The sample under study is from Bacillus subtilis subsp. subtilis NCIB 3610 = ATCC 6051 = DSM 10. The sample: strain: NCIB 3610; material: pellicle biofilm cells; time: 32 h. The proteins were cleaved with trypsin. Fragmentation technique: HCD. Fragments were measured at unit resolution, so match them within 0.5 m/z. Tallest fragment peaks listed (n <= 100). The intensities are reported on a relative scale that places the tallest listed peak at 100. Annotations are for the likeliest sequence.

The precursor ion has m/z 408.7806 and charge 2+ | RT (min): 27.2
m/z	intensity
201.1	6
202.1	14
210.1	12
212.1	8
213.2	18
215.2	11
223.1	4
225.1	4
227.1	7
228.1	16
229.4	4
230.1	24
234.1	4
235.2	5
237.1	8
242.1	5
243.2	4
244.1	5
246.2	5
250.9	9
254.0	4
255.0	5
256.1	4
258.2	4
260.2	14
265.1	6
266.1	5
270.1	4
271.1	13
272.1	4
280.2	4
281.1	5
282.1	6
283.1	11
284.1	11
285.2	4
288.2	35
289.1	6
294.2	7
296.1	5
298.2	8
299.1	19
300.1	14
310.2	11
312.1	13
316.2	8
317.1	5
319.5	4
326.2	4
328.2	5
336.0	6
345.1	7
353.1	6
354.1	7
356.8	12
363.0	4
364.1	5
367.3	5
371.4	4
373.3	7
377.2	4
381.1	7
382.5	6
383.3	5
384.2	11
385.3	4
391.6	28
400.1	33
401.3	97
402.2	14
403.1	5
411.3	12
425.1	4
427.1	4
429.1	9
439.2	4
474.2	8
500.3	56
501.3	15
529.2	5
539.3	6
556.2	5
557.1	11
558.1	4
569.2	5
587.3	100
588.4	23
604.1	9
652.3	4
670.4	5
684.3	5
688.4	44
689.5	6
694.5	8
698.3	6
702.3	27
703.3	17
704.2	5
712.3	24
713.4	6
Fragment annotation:
260.2 y2
373.3 y3
474.2 y4
587.3 y5
688.4 y6
230.1 b2
557.1 b5
212.1 b2-18
213.2 b2-17
326.2 b3-17
202.1 a2
400.1 p-18^2
558.1 b5 isotope
588.4 y5 isotope
689.5 y6 isotope
Ranking:
1. KTLTLLK 98%
Molecular formula: C38H73N9O10
Intensity explained: 28%
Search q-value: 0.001
Protein's organism: Bacillus subtilis
Precursor neutral mass: 815.547 Da
Residues the ladder does not order: L6-K7